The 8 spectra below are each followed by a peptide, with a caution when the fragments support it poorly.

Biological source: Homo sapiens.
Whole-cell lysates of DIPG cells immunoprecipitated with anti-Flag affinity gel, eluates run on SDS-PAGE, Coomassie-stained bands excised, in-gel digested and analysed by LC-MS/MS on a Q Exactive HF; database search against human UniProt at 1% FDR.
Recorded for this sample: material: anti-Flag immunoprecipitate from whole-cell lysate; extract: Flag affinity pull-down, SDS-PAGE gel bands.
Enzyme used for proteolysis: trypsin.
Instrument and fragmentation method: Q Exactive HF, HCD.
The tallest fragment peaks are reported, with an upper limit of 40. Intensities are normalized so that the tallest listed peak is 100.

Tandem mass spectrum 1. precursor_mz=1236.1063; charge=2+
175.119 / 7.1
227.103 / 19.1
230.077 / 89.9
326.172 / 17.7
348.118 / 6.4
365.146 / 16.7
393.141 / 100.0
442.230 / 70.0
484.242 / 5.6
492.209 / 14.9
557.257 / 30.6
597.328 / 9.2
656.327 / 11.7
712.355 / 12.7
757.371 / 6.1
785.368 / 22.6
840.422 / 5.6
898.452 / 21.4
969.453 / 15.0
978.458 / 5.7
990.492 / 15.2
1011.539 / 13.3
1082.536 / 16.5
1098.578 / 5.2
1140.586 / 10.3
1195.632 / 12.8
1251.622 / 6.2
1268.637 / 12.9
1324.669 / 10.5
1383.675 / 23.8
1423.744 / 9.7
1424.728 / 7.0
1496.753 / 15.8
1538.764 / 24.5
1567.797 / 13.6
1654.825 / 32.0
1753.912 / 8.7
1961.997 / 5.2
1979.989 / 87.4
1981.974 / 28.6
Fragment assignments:
  442.230 y4
  557.257 y5 +D
  656.327 y6 +V
  785.368 y7 +E
  898.452 y8 +I
  1011.539 y9 +I
  1140.586 y10 +E
  1268.637 y11 +Q
  1383.675 y12 +D
  1496.753 y13 +L
  1567.797 y14 +A
  1654.825 y15 +S
  1753.912 y16 +V
  1979.989 y18 +PE
  990.492 y18++
  230.077 b2 +DN
  393.141 b3 +Y
  492.209 b4 +V
  1251.622 y11-NH3
  1961.997 y18-H2O
  365.146 a3
  227.103 int(PE)
  326.172 int(VPE)
  484.242 int(PEVSA)
  597.328 int(PEVSAL)
Candidate: DNYVPEVSALDQEIIEVDPD(-18.01)TK
Confidence in the match: low, 55%
Lower-ranked matches: DNYVPEVSALDQEIIEVDPDT(-18.01)K - very low, 35%
The doubt is over which residue is modified.
Taxon: Homo sapiens

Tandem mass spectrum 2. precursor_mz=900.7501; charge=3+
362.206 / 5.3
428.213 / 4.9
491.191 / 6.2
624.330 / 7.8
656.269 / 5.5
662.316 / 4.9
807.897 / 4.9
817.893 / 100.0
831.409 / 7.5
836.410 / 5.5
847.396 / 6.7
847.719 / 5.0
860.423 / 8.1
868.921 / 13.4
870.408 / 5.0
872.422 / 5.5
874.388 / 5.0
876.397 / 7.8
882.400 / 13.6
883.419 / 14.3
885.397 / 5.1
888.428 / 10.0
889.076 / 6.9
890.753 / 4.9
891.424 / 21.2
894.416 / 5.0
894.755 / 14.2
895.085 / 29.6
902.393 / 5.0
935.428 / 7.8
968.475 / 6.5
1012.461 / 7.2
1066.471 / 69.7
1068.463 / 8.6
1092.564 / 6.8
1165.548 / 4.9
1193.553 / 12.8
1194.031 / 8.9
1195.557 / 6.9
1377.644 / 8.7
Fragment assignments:
  831.409 y8
  888.428 y9 +G
  1377.644 y15
  662.316 b13++
  935.428 b20++
  1012.461 b22++ +PG
  870.408 y9-H2O
  891.424 b9-NH3
  894.755 precursor-H2O+++
  895.085 precursor-NH3+++
Candidate: SGR(+28.03)GGNFGFGDSRGGGGNFGPGPGSNFR
Confidence in the match: very low, 20%
Lower-ranked matches: SGRGGNFGFGDSR(+28.03)GGGGNFGPGPGSNFR - very low, 15%; something unlisted - medium, 65%
The doubt is over which residue is modified.

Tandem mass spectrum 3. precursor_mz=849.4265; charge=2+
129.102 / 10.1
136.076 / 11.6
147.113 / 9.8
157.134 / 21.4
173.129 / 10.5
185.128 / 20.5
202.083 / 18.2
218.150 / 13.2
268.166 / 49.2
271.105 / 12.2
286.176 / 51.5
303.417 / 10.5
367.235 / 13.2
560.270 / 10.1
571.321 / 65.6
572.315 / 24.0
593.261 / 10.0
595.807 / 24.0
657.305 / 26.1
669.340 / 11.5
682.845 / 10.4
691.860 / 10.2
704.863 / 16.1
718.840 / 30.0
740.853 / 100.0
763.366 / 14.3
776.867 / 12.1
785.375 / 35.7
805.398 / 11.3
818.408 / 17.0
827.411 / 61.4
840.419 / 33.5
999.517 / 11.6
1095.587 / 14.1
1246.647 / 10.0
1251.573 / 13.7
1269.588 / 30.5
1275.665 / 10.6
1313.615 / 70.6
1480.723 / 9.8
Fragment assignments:
  147.113 y1 +K
  218.150 y2 +A
  1313.615 y11
  657.305 y11++
  185.128 b2 +AL
  286.176 b3 +T
  129.102 y1-H2O
  818.408 y7-NH3
  805.398 y14-NH3++
  268.166 b3-H2O
  367.235 b4-H2O
  157.134 a2
  840.419 precursor-H2O++
Candidate: ALTVPELTQQVFDAK, carrying a calcium ion in place of two protons (+37.947 Da) at an undetermined site
Confidence in the match: low, 40%
Lower-ranked matches: something unlisted - low, 60%

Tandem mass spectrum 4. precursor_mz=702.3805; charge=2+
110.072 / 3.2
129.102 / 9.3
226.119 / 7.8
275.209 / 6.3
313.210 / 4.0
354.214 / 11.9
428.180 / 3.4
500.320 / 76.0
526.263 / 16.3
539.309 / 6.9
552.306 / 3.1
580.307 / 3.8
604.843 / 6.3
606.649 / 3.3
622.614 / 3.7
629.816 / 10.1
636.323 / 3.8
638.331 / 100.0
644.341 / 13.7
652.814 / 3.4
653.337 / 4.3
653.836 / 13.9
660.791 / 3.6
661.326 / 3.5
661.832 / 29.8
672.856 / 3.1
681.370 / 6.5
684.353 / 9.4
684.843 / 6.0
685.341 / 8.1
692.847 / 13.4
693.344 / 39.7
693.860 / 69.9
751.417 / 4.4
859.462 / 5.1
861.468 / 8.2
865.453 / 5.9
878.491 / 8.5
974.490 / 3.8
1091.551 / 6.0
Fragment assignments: none
Candidate: no peptide assigned

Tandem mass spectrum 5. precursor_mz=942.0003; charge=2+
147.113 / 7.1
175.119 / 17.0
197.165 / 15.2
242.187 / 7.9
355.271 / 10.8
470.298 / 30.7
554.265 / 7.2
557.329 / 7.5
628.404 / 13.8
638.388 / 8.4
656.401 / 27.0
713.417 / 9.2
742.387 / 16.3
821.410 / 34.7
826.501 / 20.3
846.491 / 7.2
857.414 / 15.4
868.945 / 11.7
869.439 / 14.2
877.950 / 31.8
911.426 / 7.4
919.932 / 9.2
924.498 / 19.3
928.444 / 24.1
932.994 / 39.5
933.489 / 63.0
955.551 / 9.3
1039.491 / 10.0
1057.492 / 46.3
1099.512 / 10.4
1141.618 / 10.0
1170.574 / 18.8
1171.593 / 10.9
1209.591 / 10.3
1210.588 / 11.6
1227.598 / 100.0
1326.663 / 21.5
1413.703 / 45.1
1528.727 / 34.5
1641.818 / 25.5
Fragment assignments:
  147.113 y1 +K
  742.387 y6
  857.414 y7 +D
  928.444 y8 +A
  1057.492 y9 +E
  1170.574 y10 +I
  1227.598 y11 +G
  1326.663 y12 +V
  1413.703 y13 +S
  1528.727 y14 +D
  1641.818 y15 +L
  821.410 y15++
  877.950 y16++ +I
  242.187 b2 +KI
  355.271 b3 +L
  470.298 b4 +D
  557.329 b5 +S
  656.401 b6 +V
  713.417 b7 +G
  826.501 b8 +I
  955.551 b9 +E
  1141.618 b11 +AD
  868.945 b16++
  911.426 y8-NH3
  1039.491 y9-H2O
  1209.591 y11-H2O
  869.439 y16-NH3++
  638.388 b6-H2O
  628.404 a6
  932.994 precursor-H2O++
  933.489 precursor-NH3++
  1210.588 y11-H2O 13C
Candidate: KILDSVGIEADD(-18.01)DRLNK
Confidence in the match: low, 45%
Lower-ranked matches: KILDSVGIEADDD(-18.01)RLNK - low, 45%; something unlisted - very low, 10%
The doubt is over which residue is modified.
Taxon: Homo sapiens

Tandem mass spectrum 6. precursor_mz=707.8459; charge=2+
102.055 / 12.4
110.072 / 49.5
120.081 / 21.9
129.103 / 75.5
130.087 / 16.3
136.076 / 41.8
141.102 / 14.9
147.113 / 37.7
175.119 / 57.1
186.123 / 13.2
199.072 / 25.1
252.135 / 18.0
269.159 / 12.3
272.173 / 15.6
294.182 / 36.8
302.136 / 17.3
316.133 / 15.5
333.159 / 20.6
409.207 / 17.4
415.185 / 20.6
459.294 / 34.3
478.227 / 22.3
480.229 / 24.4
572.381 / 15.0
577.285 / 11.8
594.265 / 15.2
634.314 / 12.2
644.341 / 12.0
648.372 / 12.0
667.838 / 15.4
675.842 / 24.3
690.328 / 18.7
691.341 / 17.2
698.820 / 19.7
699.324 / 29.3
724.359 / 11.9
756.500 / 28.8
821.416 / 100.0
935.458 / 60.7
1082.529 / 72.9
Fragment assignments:
  175.119 y1 +R
  478.227 y4 +TSD
  577.285 y5 +V
  724.359 y6 +F
  821.416 y7 +P
  935.458 y8 +N
  1082.529 y9 +F
  333.159 b2 +(+57.02)-M(+15.99)K
  480.229 b3 +F
  594.265 b4 +N
  269.159 b2-CH4SO
  316.133 b2-NH3
  675.842 precursor-CH4SO++
  699.324 precursor-NH3++
  120.081 imm F
Candidate: (+57.02)-M(+15.99)KFNPFVTSDR
Confidence in the match: medium, 75%
Lower-ranked matches: something unlisted - very low, 25%

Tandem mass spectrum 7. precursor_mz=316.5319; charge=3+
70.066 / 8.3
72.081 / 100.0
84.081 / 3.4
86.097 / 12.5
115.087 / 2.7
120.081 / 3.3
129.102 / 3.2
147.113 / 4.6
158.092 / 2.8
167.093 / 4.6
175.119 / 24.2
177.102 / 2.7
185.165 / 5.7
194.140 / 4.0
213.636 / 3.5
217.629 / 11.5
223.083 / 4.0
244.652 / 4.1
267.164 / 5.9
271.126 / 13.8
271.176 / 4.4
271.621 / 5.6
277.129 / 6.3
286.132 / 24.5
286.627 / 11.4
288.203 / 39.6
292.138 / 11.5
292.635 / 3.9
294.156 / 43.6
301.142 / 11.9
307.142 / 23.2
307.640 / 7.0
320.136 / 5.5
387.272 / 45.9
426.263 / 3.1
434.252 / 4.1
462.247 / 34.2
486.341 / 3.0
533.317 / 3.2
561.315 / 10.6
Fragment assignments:
  175.119 y1 +R
  288.203 y2 +I
  387.272 y3 +V
  194.140 y3++
  486.341 y4 +V
  294.156 b2 +(+57.02)-VH
  462.247 b4 +PA
  561.315 b5 +V
  158.092 y1-NH3
  271.176 y2-NH3
  129.102 a1
  434.252 a4
  533.317 a5
  70.066 imm P
  72.081 imm V
  86.097 imm L/I
Candidate: (+57.02)-VHPAVVIR
Confidence in the match: medium, 70%
Lower-ranked matches: something unlisted - very low, 30%

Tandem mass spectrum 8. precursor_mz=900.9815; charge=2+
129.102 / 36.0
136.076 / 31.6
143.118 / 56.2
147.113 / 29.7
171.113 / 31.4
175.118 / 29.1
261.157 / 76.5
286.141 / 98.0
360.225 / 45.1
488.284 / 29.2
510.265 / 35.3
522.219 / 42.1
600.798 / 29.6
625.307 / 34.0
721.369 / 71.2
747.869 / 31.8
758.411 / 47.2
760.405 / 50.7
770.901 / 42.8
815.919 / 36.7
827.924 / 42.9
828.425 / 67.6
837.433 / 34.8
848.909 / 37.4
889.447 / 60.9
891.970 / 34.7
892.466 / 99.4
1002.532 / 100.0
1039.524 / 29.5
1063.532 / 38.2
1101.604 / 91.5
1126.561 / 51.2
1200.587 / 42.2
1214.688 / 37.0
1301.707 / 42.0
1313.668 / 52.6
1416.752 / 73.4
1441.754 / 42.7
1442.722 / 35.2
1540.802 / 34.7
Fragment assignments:
  147.113 y1 +K
  261.157 y2 +N
  360.225 y3 +V
  488.284 y4 +Q
  889.447 y7 +E(+21.98)HI
  1002.532 y8 +I
  1101.604 y9 +V
  1214.688 y10 +L
  1301.707 y11 +S
  1416.752 y12 +D
  758.411 y13++ +V
  815.919 y14++ +D
  171.113 b2 +GL
  286.141 b3 +D
  1063.532 b10
  1200.587 b11 +H
  600.798 b11++
  1313.668 b12 +I
  721.369 b13++ +Q
  1540.802 b14 +V
  770.901 b14++
  827.924 b15++ +N
  129.102 y1-H2O
  143.118 a2
  891.970 precursor-H2O++
  892.466 precursor-NH3++
  828.425 b15++ 13C
Candidate: GLDVDSLVIEHIQVNK with a sodium ion in place of a proton (+21.982 Da); the site is not settled
Confidence in the match: fairly high, 90%
Taxon: Homo sapiens